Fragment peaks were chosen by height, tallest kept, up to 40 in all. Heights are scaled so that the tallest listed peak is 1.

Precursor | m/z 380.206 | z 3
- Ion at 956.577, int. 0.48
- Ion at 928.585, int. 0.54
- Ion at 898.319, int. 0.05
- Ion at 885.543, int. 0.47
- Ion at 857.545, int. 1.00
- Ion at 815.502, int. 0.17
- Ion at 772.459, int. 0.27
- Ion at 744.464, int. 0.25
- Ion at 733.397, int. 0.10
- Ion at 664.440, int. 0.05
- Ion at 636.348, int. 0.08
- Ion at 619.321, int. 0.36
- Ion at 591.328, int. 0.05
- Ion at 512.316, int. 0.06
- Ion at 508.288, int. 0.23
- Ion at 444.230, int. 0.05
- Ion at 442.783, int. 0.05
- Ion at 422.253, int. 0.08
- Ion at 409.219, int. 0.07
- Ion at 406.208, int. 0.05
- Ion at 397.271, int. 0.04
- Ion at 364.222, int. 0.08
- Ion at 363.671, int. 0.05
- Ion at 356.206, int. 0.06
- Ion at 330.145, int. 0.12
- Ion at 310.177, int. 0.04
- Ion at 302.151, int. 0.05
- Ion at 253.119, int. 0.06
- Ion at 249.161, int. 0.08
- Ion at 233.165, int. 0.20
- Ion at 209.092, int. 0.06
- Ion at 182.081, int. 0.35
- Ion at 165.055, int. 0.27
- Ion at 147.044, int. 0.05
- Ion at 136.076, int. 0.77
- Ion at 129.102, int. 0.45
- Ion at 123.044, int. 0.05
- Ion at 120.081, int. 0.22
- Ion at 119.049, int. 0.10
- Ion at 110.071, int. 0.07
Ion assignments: 182.081 [y1 +Y], 253.119 [y2 +A], 409.219 [y3 +R], 508.288 [y4 +V], 636.348 [y5 +Q], 733.397 [y6 +P], 406.208 [b3 +NKY], 619.321 [y5-NH3], 136.076 [imm. Y]
Assignment: NKYPQVRAY
Confidence: confident, 99%
Not ruled out: -
PTMs: none; Chemical formula: C52H79N15O14; Theoretical neutral mass: 1137.5931 Da; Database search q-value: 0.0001; Protein's organism: Homo sapiens; Precursor neutral mass: 1137.596 Da

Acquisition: The analysed material came from Homo sapiens. Recorded for this sample: material: primary tumor tissue (colon); clinical group: colorectal adenocarcinoma; extract: HLA class I peptides (W6/32 immunoprecipitation). Which protease was used? None; the peptides were measured undigested. Spectra from Orbitrap Ascend.